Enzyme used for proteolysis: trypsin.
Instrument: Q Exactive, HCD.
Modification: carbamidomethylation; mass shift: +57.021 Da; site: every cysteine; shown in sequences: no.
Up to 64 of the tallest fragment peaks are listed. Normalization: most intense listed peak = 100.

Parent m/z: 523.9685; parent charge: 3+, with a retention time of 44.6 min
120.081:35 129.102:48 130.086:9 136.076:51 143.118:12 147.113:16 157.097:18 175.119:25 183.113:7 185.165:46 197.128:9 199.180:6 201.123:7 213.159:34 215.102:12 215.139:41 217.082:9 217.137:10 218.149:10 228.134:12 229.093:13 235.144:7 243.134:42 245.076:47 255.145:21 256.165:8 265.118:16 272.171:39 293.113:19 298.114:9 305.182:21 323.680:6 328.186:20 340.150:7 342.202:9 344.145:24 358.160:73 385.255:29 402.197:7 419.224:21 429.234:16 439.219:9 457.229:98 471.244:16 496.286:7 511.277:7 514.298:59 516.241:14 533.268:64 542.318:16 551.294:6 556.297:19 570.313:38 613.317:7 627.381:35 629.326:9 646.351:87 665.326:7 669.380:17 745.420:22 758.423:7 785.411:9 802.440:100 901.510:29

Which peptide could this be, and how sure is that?
IVDELVVGVLNNSAK
Assignment confidence: confident, 99%

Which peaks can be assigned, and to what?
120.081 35 ?
129.102 48 y1-H2O
130.086 9 y1-NH3
136.076 51 ?
143.118 12 ?
147.113 16 y1
157.097 18 internal-VG
175.119 25 ?
183.113 7 ?
185.165 46 a2
197.128 9 ?
199.180 6 ?
201.123 7 y2-NH3
213.159 34 b2
215.102 12 internal-VD
215.139 41 internal-EL-CO
217.082 9 internal-DE-CO
217.137 10 ?
218.149 10 y2
228.134 12 internal-LN
229.093 13 internal-NN
235.144 7 ?
243.134 42 internal-EL
245.076 47 internal-DE
255.145 21 ?
256.165 8 internal-VVG
265.118 16 ?
272.171 39 ?
293.113 19 ?
298.114 9 ?
305.182 21 y3
323.680 6 y6++
328.186 20 b3
340.150 7 internal-DEL-H2O
342.202 9 internal-ELV
344.145 24 internal-VDE
358.160 73 internal-DEL
385.255 29 ?
402.197 7 y4-NH3
419.224 21 y4
429.234 16 a4
439.219 9 b4-H2O
457.229 98 b4
471.244 16 ?
496.286 7 ?
511.277 7 ?
514.298 59 ?
516.241 14 y5-NH3
533.268 64 y5
542.318 16 a5
551.294 6 ?
556.297 19 ?
570.313 38 b5
613.317 7 ?
627.381 35 ?
629.326 9 y6-NH3
646.351 87 y6
665.326 7 ?
669.380 17 b6
745.420 22 y7
758.423 7 ?
785.411 9 y8-NH3
802.440 100 y8
901.510 29 y9